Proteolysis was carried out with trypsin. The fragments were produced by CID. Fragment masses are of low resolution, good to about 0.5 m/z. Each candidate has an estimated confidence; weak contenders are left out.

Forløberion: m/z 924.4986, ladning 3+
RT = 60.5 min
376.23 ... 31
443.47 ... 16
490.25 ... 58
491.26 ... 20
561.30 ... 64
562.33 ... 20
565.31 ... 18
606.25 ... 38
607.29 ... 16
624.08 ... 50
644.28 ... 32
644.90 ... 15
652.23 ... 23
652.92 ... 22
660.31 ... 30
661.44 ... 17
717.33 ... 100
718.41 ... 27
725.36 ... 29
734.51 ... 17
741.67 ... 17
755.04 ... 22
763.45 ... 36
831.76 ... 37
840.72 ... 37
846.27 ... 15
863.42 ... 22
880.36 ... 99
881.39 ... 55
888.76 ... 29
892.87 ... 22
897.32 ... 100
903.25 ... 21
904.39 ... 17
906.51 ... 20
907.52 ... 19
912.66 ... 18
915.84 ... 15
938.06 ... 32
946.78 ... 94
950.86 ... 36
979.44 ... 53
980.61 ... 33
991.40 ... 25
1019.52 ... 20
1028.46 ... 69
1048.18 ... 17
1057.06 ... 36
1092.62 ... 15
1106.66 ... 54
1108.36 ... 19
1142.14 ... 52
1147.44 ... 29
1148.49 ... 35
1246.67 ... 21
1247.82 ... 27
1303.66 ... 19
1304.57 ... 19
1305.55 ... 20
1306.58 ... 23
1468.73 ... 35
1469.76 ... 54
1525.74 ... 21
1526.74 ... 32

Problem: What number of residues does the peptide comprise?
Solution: 23 residues long.

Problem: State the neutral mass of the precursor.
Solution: That works out to 2770.474 Da: (m/z − 1.00728) × 3.

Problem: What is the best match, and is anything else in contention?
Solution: [+229.1629]-VNYPNSGSVSAYGPGLVYGVANK[+229.1629] (confidence 99%)

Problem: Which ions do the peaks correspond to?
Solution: 376.23 y1+, 490.25 y2+, 491.26 y2+ isotope, 561.30 y3+, 562.33 y3+ isotope, 606.25 b3+, 607.29 b3+ isotope, 624.08 y10++, 644.28 b11-H2O++, 652.23 y11++, 660.31 y4+, 717.33 y5+, 718.41 y5+ isotope, 763.45 b13++, 840.72 b15++, 863.42 y6-NH3+, 880.36 y6+, 881.39 y6+ isotope, 946.78 b17++, 979.44 y7+, 980.61 y7+ isotope, 1028.46 b18++, 1092.62 y8+, 1147.44 b9+, 1246.67 y10+, 1303.66 y11+, 1304.57 y11+ isotope, 1305.55 b11+, 1468.73 b12+, 1525.74 b13+

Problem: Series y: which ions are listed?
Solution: y1, y2, y3, y4, y5, y6, y7, y8, y10 and y11.

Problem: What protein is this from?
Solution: Filamin-B (FLNB, O75369), residues 1816 to 1838.